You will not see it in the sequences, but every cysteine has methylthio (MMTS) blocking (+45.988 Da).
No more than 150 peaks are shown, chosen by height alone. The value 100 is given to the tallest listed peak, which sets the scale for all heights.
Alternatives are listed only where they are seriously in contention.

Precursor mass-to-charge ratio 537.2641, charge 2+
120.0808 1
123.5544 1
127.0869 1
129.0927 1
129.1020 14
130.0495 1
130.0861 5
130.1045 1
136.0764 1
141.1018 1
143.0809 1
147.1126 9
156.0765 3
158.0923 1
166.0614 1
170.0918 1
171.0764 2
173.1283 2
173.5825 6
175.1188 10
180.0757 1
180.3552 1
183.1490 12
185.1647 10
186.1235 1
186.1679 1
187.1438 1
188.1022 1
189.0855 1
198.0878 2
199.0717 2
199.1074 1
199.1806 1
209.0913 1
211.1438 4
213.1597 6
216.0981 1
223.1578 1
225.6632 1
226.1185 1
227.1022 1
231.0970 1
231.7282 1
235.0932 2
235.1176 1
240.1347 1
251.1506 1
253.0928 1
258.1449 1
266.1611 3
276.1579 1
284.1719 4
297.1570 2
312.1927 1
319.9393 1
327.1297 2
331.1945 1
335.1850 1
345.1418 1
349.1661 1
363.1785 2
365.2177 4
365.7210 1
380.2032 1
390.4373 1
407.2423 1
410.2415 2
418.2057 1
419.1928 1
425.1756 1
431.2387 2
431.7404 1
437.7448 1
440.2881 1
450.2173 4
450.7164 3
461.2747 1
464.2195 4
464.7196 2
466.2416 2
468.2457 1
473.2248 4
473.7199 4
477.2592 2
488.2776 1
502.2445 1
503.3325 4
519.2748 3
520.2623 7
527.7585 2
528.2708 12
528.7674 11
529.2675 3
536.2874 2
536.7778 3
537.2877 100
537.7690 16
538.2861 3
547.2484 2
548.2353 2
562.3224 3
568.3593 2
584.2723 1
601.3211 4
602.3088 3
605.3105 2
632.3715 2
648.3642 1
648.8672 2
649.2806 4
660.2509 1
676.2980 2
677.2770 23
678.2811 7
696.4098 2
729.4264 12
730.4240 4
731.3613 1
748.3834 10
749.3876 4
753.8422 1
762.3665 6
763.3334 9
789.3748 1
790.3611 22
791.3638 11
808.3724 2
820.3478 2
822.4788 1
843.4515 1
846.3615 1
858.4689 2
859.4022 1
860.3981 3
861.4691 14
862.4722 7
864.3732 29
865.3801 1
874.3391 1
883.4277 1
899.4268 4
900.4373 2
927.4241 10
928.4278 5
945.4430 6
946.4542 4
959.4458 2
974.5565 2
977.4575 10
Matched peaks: y(1) 147.1126; y(2) 284.1719; b(3) 419.1928; b(4) 548.2353; b(5) 677.2770; b(6) 790.3611; b(7) 927.4241; b(7)^2+ 464.2195; y(1)-18 129.1020; y(1)-17 130.0861; y(2)-18 266.1611; b(5)-17 660.2509; a(2) 235.0932; a(5) 649.2806; a(6) 762.3665; a(7) 899.4268; parent-18^2+ 528.2708; y(1)-18 M+1 130.1045; b(7)^2+ M+1 464.7196; parent-18^2+ M+1 528.7674; parent-18^2+ M+2 529.2675; b(5) M+1 678.2811; b(6) M+1 791.3638; a(7) M+1 900.4373; b(7) M+1 928.4278
Peptide candidates: {"CLREEIHK": "very likely"}
PTMs: only the fixed ones; Error: -2.0 ppm; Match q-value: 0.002; Neutral mass: 1072.514 Da; Residues whose order the peaks leave open: C1-R3

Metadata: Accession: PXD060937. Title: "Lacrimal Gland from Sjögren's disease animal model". Sample source (organism): Mus musculus. Conditions of this sample: material: lacrimal gland; strain: BALB/c; health: healthy control; time: 38 weeks of age; extract: urea lysate, S-Trap tryptic digest. The digesting enzyme was trypsin. Fragment spectra were generated by HCD and measured on Orbitrap Fusion ETD.